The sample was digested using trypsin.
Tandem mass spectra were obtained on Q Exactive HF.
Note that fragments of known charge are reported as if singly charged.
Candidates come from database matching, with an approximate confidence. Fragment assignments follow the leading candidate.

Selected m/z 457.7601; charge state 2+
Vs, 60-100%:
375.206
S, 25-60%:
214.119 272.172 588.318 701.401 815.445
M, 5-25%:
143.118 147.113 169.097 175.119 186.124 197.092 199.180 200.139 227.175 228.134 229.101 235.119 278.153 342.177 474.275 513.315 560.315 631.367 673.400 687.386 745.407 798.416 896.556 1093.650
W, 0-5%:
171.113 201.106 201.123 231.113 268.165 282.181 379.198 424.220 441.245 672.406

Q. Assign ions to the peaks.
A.
- 147.11: y_1+
- 186.12: a_2+
- 197.09: b_2-NH3+
- 200.14: int. NI-CO
- 201.11: int. PM-CO
- 214.12: b_2+
- 228.13: int. NI
- 229.10: int. PM
- 278.15: y_2+
- 342.18: int. NIN
- 375.21: y_3+
- 424.22: b_4-NH3+
- 441.25: b_4+
- 474.28: y_4+
- 588.32: y_5+
- 701.40: y_6+
- 798.42: y_7-NH3+
- 815.45: y_7+

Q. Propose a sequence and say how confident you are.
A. VNINVPMK [99%]

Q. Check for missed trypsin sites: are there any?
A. None present.